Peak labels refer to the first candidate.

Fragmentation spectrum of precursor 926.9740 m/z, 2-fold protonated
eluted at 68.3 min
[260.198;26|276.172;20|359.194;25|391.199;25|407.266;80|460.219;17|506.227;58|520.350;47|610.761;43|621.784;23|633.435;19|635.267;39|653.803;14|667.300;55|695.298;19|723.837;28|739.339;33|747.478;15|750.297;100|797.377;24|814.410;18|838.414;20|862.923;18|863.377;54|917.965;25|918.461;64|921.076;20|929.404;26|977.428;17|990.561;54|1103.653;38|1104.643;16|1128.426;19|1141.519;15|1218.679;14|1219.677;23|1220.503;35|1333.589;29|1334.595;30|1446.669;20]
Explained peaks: -
Top candidate: unknown
Observed mass: 1851.933 Da

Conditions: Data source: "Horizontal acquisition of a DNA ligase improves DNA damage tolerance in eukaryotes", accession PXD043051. The sample was sourced from Adineta vaga. Sample details: material: whole animal soluble protein extract. The proteins underwent trypsin digestion. Note that the instrument was timsTOF Pro.